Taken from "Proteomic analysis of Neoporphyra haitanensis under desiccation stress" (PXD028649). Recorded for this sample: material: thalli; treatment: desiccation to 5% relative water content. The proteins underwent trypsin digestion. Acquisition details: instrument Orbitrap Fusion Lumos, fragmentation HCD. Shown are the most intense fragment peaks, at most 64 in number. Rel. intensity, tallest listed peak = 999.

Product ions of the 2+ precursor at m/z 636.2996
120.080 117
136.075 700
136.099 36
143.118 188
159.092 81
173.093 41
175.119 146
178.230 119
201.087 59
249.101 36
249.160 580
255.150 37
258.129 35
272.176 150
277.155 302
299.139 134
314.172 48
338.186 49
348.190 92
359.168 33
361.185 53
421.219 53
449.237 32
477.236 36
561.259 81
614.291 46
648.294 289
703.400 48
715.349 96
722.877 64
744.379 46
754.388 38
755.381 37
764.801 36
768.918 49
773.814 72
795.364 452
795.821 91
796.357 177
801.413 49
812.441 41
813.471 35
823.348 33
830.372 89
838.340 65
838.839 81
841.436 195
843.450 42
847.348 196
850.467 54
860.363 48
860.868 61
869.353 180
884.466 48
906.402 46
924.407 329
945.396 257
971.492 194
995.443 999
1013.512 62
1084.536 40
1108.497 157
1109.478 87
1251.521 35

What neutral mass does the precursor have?
1270.585 Da = 2 × (m/z − 1.00728).

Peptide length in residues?
It has 11 residues.

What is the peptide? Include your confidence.
YLAEFSAEADR
Estimated probability: 0.99

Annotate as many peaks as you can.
[(175.119, "y1"), (361.185, "y3"), (561.259, "y5"), (648.294, "y6"), (795.364, "y7"), (924.407, "y8"), (995.443, "y9"), (277.155, "b2"), (348.190, "b3"), (477.236, "b4"), (906.402, "y8-H2O"), (249.160, "a2"), (449.237, "a4"), (173.093, "int AE-CO"), (201.087, "int AE"), (314.172, "int LAE"), (120.080, "Imm-F"), (136.075, "Imm-Y")]